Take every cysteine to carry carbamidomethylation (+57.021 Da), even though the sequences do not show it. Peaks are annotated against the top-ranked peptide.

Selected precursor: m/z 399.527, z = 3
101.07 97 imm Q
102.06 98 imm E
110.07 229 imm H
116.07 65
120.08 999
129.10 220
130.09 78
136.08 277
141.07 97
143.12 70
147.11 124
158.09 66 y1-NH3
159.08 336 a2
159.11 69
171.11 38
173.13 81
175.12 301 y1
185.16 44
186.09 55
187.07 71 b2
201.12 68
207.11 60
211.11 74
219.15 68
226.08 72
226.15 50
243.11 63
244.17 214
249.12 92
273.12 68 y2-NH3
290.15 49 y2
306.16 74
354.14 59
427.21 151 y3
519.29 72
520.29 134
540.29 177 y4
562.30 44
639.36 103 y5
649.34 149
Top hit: DAENQVLHDR
Match confidence: confident
Alternatives: none
Mods: none
Chemical formula: C48H77N17O19
Theoretical neutral mass: 1195.5582 Da
Backbone bonds with an ion: 6 of 9
Neutral mass: 1195.559 Da
Order taken from the database: D1-A2, E3-Q5

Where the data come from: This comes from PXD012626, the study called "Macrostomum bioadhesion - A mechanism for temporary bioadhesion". The sample originates from Macrostomum lignano. The sample: strain: DV1; material: tail tissue; extract: deglycosylated. Peptides were produced with trypsin as the protease. Instrument = Q Exactive; fragmentation = HCD.